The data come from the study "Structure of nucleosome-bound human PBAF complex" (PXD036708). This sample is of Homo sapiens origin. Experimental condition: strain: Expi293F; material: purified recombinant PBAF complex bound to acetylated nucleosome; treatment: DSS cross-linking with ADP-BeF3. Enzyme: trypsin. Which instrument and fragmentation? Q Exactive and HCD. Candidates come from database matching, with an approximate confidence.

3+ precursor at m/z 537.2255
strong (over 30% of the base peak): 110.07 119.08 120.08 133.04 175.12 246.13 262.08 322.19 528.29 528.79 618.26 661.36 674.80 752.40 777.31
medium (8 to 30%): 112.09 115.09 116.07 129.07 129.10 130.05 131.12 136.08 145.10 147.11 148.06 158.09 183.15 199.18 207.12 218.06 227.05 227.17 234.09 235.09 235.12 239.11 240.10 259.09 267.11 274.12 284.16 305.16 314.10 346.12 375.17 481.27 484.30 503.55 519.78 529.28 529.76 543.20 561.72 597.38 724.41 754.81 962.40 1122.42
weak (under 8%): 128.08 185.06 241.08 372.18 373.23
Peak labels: 110.07 -> Imm-H, 130.05 -> y1-H2O, 133.04 -> Imm-C(cam), 148.06 -> y1, 234.09 -> a2, 259.09 -> y2-H2O, 262.08 -> b2, 346.12 -> int(C[Carbamidomethyl]GQ), 372.18 -> int(PHH), 375.17 -> b3, 503.55 -> y12+++, 543.20 -> y4, 561.72 -> y9++, 618.26 -> y10++, 674.80 -> y11++, 754.81 -> y12++, 777.31 -> y6, 962.40 -> y8, 1122.42 -> y9
Matches:
1) TC[Carbamidomethyl]IIC[Carbamidomethyl]GQPHHEEE | firm
PTMs: carbamidomethylation on C2 and carbamidomethylation on C5
Monoisotopic mass: 1608.6661 Da
Precursor mass error: -7.1 ppm
Intensity explained: 35%
Backbone bonds with an ion: 8 of 12
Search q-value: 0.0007
Protein: PHD finger protein 10 (PHF10, Q8WUB8)
Protein positions: 435-447
Species: Homo sapiens
Residues the ladder does not order: G6-Q7, P8-H9, H10-E12